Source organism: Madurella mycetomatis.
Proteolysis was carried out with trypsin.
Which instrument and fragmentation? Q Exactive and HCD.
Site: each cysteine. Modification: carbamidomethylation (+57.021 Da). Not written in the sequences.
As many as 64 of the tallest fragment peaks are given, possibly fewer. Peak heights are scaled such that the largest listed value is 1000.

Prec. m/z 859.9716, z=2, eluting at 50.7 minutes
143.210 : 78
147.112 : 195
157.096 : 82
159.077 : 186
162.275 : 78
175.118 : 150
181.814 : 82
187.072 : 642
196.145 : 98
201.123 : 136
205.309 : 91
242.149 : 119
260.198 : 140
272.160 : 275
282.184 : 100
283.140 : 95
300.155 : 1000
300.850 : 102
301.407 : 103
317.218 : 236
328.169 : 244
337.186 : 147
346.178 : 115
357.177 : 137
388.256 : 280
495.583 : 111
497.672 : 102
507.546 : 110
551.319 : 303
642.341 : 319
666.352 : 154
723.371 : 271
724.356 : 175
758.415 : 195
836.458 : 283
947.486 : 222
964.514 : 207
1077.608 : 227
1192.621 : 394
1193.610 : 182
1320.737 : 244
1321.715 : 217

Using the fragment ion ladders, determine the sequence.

The precursor's neutral mass is 1717.929 Da, given m/z 859.9716 and charge 2+.

With water plus a proton (19.018) as the starting point, the y ladder from the C-terminus reads:
y1 147.112: +128.094 = K
y2 260.198: +113.086 = L/I
y3 317.218: +57.020 = G
y4 388.256: +71.038 = A
y5 551.319: +163.063 = Y
y6 666.352: +115.033 = D
y7 723.371: +57.019 = G
y8 836.458: +113.087 = L/I
y9 964.514: +128.056 = Q
y10 1077.608: +113.094 = L/I
y11 1192.621: +115.013 = D
Gap from the last y ion to MH+: 526.31 = residues left unassigned

b ions in order from the N-terminus, measured from a proton (1.007):
b(n) 187.072: +186.065 = a gap that may be W, or A + D, or E + G (this step gives no order)
b(n) 300.155: +113.083 = L/I
b(n) 642.341: +342.186 = a gap that may be R + W (this step gives no order)

From b 300.155, y 1192.621 and the neutral mass: 227.17 = a gap that may be K + V (this step gives no order)

Partial sequence: [186.065]L[227.17]DLQLGDYAGLK. I and L are not distinguished.

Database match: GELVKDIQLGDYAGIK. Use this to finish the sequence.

186.065 = GE (calculated 186.064)
227.17 = VK (calculated 227.163)
Whole peptide: calculated 1717.925 Da, measured 1717.929.

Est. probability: 0.99
Identified fragments: 147.112 [y1]; 159.077 [a2]; 187.072 [b2]; 242.149 [internal IQ]; 260.198 [y2]; 272.160 [a3]; 300.155 [b3]; 317.218 [y3]; 357.177 [internal DIQ]; 388.256 [y4]; 551.319 [y5]; 642.341 [b6]; 666.352 [y6]; 723.371 [y7]; 758.415 [y14-NH3++]; 836.458 [y8]; 947.486 [y9-NH3]; 964.514 [y9]; 1077.608 [y10]; 1192.621 [y11]; 1320.737 [y12]